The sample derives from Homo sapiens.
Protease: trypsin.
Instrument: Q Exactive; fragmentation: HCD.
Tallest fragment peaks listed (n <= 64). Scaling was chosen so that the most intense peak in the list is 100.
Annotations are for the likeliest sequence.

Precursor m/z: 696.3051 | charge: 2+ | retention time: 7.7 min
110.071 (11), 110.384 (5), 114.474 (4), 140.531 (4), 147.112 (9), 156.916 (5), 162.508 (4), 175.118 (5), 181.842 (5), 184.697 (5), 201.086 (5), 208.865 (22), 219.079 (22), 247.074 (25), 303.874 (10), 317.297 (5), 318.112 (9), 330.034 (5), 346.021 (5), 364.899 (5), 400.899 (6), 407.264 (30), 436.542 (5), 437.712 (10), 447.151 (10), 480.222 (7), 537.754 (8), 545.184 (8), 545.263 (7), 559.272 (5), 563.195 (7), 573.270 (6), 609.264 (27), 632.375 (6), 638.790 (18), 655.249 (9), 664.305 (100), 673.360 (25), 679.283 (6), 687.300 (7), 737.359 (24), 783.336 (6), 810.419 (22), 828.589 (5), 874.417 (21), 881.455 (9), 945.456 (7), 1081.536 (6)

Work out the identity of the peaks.
175.118 y1 +R
480.222 y4 +AM(+15.99)S
609.264 y5 +E
737.359 y6 +K
874.417 y7 +H
437.712 y7^2
945.456 y8 +A
537.754 y9^2 +E
573.270 y10^2 +A
638.790 y11^2 +M
247.074 b2 +DM
318.112 b3 +A
447.151 b4 +E
655.249 b6 +AH
783.336 b7 +K
545.263 y5-CH4SO
673.360 y6-CH4SO
810.419 y7-CH4SO
881.455 y8-CH4SO
1081.536 y10-CH4SO
219.079 a2
664.305 parent-CH4SO^2
687.300 parent-H2O^2
110.071 immonium H

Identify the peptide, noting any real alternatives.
{"DMAEAHKEAM(+15.99)SR": "99%"}

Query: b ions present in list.
b2, b3, b4, b6 and b7.